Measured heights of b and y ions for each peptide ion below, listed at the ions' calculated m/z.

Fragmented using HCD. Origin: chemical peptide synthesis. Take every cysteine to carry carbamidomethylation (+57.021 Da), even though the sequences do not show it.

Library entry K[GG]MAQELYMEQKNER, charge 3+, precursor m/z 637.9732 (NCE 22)
374.1856 14 [b2], 408.2076 3 [b6^2+], 418.2045 7 [y3], 445.2228 7 [b3], 467.7242 4 [y7^2+]
546.2994 6 [y4], 549.2559 7 [y8^2+], 573.2814 5 [b4], 605.7979 9 [y9^2+], 670.3192 7 [y10^2+]
674.3580 7 [y5], 702.3239 7 [b5], 734.3484 24 [y11^2+], 769.8670 100 [y12^2+], 803.4006 7 [y6]
815.4080 8 [b6], 835.3873 24 [y13^2+], 869.4004 10 [b13^2+], 934.4411 8 [y7], 978.4713 9 [b7]
1109.5118 4 [b8]

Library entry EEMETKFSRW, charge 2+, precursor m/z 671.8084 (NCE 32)
205.0972 4 [y1], 259.0925 66 [b2], 361.1983 6 [y2], 362.2005 4 [y5^2+], 390.1329 13 [b3]
412.7243 15 [y6^2+], 448.2303 33 [y3], 477.2456 5 [y7^2+], 519.1755 5 [b4], 542.7659 47 [y8^2+]
569.7635 33 [b9^2+], 595.2987 91 [y4], 607.2872 15 [y9^2+], 723.3937 56 [y5], 824.4413 100 [y6]
895.3866 2 [b7], 953.4839 61 [y7], 1084.5244 46 [y8], 1213.5670 3 [y9]

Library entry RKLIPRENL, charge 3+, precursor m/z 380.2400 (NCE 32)
132.1019 8 [y1], 199.6473 7 [b3^2+], 256.1894 6 [b4^2+], 285.2033 17 [b2], 314.6743 3 [y5^2+]
382.7663 6 [b6^2+], 398.2874 32 [b3], 447.2876 9 [b7^2+], 504.3091 43 [b8^2+], 511.3715 11 [b4]
531.2885 5 [y4], 628.3413 100 [y5], 741.4254 2 [y6]

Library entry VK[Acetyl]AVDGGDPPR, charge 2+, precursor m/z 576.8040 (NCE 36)
175.1190 11 [y1], 270.1812 26 [b2], 272.1717 2 [y2], 341.2183 19 [b3], 369.2245 100 [y3]
440.2867 1 [b4], 598.2944 11 [y6], 713.3213 11 [y7], 812.3897 10 [y8], 883.4268 23 [y9]
1053.5323 1 [y10]

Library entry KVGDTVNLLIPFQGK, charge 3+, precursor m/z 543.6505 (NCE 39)
147.1128 5 [y1], 204.1343 11 [y2], 228.1707 1 [b2], 288.6606 17 [y5^2+], 332.1928 25 [y3]
357.6927 3 [b7^2+], 400.2191 5 [b4], 414.2347 2 [b8^2+], 479.2613 24 [y4], 501.2667 13 [b5]
576.3140 100 [y5], 600.3351 15 [b6], 689.3981 20 [y6], 713.4086 2 [b13^2+], 714.3781 38 [b7]
802.4822 3 [y7], 827.4622 26 [b8], 940.5462 9 [b9]

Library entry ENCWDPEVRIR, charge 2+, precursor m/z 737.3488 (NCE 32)
175.1190 7 [y1], 244.0928 3 [b2], 288.2030 2 [y2], 385.2376 100 [y6^2+], 404.1234 8 [b3]
543.3726 5 [y4], 615.8060 3 [y9^2+], 672.8275 6 [y10^2+], 705.2297 4 [b5], 769.4679 38 [y6]
884.4948 2 [y7]

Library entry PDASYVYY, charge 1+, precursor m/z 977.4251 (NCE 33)
213.0870 60 [b2], 284.1241 100 [b3], 345.1445 15 [y2], 371.1561 59 [b4], 534.2195 77 [b5]
633.2878 26 [b6]

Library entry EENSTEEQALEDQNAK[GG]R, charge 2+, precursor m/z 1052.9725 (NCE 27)
175.1190 23 [y1], 259.0925 9 [b2], 373.1354 8 [b3], 417.2568 15 [y2], 460.1674 9 [b4]
488.2939 20 [y3], 561.2151 10 [b5], 602.3369 24 [y4], 690.2577 14 [b6], 730.3954 36 [y5]
772.8686 5 [y12^2+], 819.3003 13 [b7], 823.3925 9 [y13^2+], 845.4224 71 [y6], 866.9084 15 [y14^2+]
923.9299 28 [y15^2+], 947.3589 16 [b8], 974.4650 96 [y7], 988.4512 4 [y16^2+], 1018.3960 29 [b9]
1087.5491 92 [y8], 1131.4800 13 [b10], 1158.5862 100 [y9], 1260.5226 5 [b11], 1286.6448 53 [y10]
1375.5496 3 [b12], 1415.6874 47 [y11], 1544.7300 27 [y12], 1645.7776 12 [y13]

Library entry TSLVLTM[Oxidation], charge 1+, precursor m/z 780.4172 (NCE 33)
166.0532 64 [y1], 189.0870 12 [b2], 267.1009 100 [y2], 302.1711 77 [b3], 380.1850 45 [y3]
401.2395 58 [b4], 479.2534 9 [y4], 514.3235 9 [b5]

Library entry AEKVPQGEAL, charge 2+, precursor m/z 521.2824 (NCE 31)
132.1019 77 [y1], 201.0870 40 [b2], 203.1390 87 [y2], 329.1819 18 [b3], 355.6952 4 [b7^2+]
420.2165 14 [b8^2+], 428.2504 100 [b4], 455.7351 6 [b9^2+], 517.2617 5 [y5], 525.3031 6 [b5]
614.3144 93 [y6], 653.3617 18 [b6], 710.3832 26 [b7], 713.3828 17 [y7], 839.4258 50 [b8]
841.4778 38 [y8], 910.4629 26 [b9], 970.5204 5 [y9]

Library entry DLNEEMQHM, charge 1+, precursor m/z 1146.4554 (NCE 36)
229.1183 11 [b2], 287.1172 100 [y2], 343.1612 19 [b3], 415.1758 12 [y3], 472.2038 25 [b4]
546.2163 16 [y4], 601.2464 29 [b5], 675.2589 7 [y5], 732.2869 10 [b6], 804.3015 3 [y6]
860.3455 3 [b7], 918.3444 3 [y7], 997.4044 6 [b8], 1031.4285 2 [y8]